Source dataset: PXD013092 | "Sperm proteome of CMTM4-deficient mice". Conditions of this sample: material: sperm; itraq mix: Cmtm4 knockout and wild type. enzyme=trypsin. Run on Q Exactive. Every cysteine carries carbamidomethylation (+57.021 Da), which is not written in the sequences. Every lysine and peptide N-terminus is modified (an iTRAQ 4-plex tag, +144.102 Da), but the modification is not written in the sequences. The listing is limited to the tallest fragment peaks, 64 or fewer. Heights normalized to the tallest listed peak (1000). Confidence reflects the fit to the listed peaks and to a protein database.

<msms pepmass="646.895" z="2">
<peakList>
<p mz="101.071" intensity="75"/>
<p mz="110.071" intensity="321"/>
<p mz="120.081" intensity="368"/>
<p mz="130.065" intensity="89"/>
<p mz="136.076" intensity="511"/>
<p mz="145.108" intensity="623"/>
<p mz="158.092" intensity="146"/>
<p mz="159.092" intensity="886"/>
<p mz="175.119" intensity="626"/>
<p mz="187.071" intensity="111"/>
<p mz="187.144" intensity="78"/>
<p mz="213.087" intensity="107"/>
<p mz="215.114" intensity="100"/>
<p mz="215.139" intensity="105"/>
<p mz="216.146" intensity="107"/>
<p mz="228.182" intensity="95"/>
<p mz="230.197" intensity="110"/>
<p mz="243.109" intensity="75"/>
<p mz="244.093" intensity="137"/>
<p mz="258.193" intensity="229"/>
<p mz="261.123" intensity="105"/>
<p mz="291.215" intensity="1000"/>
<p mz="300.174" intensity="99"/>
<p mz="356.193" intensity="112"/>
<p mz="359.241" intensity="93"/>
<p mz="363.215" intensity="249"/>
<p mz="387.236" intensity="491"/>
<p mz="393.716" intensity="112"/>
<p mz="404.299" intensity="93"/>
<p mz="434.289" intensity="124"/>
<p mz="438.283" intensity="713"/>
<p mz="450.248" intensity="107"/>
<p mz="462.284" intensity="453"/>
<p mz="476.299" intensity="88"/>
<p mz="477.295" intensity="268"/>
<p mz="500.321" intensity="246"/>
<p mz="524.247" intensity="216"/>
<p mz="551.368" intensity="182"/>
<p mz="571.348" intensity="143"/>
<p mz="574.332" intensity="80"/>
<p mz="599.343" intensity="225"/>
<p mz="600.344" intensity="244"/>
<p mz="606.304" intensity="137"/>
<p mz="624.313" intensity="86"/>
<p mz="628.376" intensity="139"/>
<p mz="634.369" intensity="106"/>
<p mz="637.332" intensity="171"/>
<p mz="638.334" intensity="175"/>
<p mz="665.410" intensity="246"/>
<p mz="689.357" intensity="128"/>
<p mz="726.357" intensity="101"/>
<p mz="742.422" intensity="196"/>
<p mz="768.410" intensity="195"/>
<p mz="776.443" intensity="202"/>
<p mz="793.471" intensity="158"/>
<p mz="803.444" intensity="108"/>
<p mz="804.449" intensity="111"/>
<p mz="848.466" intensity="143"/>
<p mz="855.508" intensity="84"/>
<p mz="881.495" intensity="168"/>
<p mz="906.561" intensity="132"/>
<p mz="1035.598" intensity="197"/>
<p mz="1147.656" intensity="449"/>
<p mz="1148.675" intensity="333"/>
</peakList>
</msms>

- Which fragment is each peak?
  291.215: y1, 438.283: y2, 145.108: cleaved tag, 387.236: b2, 120.081: Imm-F, 500.321: b3, 665.410: y4, 258.193: b1, 776.443: y5-NH3, 1035.598: y7, 742.422: b5, 551.368: y3, 793.471: y5, 628.376: b4, 906.561: y6, 356.193: int(IQN), 230.197: a1, 359.241: a2, 855.508: b6, 101.071: Imm-Q

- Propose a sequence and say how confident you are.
  IEIQNIFK (very strong, 99%)

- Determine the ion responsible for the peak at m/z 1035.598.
  The peak at m/z 1035.598 is the ion y7, which here means the last 7 residues (EIQNIFK), charge 1+.